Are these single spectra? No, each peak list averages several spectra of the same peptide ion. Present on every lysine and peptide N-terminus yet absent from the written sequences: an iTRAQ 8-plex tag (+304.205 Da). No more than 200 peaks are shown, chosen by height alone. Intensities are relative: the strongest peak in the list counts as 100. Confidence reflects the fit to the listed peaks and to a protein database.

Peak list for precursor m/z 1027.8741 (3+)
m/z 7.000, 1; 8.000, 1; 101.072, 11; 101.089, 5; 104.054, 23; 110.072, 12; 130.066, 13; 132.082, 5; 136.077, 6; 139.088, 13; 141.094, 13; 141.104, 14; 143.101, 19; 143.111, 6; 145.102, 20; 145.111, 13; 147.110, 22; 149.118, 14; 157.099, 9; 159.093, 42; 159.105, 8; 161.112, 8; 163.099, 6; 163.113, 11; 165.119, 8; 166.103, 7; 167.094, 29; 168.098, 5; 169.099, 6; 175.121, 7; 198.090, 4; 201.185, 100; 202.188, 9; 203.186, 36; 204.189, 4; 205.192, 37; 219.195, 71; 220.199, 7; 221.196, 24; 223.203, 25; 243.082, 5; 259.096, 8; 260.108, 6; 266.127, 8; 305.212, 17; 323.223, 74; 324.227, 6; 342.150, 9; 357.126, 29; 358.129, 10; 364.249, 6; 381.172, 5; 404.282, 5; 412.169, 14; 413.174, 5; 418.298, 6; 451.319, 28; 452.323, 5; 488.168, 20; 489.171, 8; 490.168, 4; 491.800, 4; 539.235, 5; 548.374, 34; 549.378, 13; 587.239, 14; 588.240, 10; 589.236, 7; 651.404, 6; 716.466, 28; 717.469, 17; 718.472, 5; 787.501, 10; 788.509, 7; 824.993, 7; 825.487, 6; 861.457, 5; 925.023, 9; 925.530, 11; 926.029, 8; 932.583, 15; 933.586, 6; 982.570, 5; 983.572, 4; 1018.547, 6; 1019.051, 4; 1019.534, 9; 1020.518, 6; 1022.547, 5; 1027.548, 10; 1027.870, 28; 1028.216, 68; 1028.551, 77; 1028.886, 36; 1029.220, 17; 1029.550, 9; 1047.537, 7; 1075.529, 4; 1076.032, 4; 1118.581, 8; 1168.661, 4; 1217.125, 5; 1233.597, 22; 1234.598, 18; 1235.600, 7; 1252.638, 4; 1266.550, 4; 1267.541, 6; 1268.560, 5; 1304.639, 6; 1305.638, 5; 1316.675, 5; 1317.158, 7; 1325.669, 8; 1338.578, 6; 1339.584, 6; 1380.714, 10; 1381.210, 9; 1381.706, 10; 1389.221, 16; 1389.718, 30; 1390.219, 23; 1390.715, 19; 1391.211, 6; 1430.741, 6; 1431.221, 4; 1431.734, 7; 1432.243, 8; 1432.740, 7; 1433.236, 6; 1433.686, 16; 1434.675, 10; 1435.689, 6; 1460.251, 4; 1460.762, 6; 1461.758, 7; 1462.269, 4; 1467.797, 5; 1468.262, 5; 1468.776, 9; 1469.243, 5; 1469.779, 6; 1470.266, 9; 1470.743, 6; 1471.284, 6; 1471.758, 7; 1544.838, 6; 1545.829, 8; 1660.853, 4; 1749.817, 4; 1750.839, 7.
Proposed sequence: Q(-17.03)VMQSWADAEWFLNRPALAEK
P(correct): 90%
Modified residues: cyclisation to pyroglutamate on Q1
Molecular formula: C127[13C]14H213N35[15N]2O38S
Taxon: Escherichia coli
Order not fixed by the main ion series: Q1-S5, W11-R15, P16-L18, A19-E20
Peak annotations: [(159.093, "immonium W"), (451.319, "y1"), (104.054, "immonium M"), (1233.597, "b8"), (1234.598, "b8+i"), (305.212, "tag ion"), (1433.686, "b10"), (932.583, "y6"), (101.072, "immonium Q"), (925.530, "y13(2+)+i"), (1434.675, "b10+i"), (925.023, "y13(2+)"), (1019.534, "a6"), (1118.581, "b7"), (926.029, "y13(2+)+2i"), (1750.839, "b12-NH3+i"), (824.993, "y11(2+)"), (1235.600, "b8+2i"), (1047.537, "b6"), (651.404, "y3"), (933.586, "y6+i"), (1304.639, "b9"), (1435.689, "b10+2i"), (825.487, "y11(2+)+i"), (1305.638, "b9+i"), (861.457, "b5"), (452.323, "y1+i"), (1749.817, "b12-NH3"), (1076.032, "b15(2+)+i"), (1075.529, "b15(2+)")]

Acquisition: organism=Escherichia coli. Acquired with HCD fragmentation.